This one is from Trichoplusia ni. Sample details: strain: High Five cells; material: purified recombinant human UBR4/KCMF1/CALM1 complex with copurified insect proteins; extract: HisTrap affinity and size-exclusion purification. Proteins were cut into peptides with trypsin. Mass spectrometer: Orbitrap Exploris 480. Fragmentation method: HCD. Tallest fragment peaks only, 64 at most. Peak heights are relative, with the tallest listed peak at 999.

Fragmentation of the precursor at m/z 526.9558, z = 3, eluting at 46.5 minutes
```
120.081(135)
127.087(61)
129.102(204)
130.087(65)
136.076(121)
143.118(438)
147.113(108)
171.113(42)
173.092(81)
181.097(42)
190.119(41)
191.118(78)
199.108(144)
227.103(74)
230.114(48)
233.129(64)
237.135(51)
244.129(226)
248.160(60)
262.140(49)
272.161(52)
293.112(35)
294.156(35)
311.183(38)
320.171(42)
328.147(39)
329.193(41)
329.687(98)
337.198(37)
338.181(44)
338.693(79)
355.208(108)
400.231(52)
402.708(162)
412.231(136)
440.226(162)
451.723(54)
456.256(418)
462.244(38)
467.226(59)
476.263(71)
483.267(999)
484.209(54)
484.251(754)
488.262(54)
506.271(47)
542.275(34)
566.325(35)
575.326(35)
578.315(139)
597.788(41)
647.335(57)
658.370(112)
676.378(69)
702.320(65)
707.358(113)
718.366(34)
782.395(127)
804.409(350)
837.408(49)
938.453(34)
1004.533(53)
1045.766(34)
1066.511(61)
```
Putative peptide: (cam)-LPAHVTVPETQTTK
Match probability: 80%
Close rivals: LPAH(cam)VTVPETQTTK [5%]
Too few site-determining ions to place the modification firmly.
Protein's organism: Trichoplusia ni
Observed mass: 1577.846 Da
Matched peaks (best match):
ion	m/z
a1	143.118
y7	804.409
y1-H2O	129.102
y7^2+	402.708
y5	578.315
y6	707.358
b6-H2O	658.370
y1	147.113
b6-H2O^2+	329.687
b6^2+	338.693
b4	476.263
b6	676.378
y1-NH3	130.087
y2	248.160
y9	1004.533
int(PAHVT)	506.271
int(HVT)	338.181
b1	171.113
int(HVT-H2O)	320.171
b5	575.326